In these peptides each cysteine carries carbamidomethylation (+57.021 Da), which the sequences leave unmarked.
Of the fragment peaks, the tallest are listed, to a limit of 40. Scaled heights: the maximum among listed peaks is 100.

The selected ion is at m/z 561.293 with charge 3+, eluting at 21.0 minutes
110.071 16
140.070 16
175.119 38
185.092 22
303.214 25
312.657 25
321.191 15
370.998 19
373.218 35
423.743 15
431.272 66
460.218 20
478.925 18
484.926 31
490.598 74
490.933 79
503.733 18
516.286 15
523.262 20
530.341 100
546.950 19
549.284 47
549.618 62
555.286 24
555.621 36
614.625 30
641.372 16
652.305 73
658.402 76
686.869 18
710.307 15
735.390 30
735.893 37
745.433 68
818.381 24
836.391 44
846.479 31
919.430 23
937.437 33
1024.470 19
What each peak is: 175.119 y1 +R, 303.214 y2 +K, 431.272 y3 +Q, 530.341 y4 +V, 658.402 y5 +Q, 745.433 y6 +S, 373.218 y6 2+, 846.479 y7 +T, 423.743 y7 2+, 686.869 y12 2+, 735.390 y13 2+ +P, 490.598 y13 3+, 523.262 b5, 652.305 b6 +E, 836.391 b8 +PS, 937.437 b9 +T, 1024.470 b10 +S, 641.372 y5-NH3, 321.191 y5-NH3 2+, 818.381 b8-H2O, 919.430 b9-H2O, 460.218 b9-H2O 2+, 503.733 b10-H2O 2+, 185.092 a2, 555.286 parent-H2O 3+, 555.621 parent-NH3 3+, 490.933 y13 3+ M+1, 735.893 y13 2+ M+1
Leading candidate: [-17.0265]-QTPGREPSTSQVQKR
Reliability: firm
Mods: cyclisation to pyroglutamate on the N-terminus
Elemental formula: C69H116N24O25
Explained intensity: 78%
Taxon: Homo sapiens

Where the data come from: The sample was obtained from Homo sapiens. Which fragmentation method? HCD.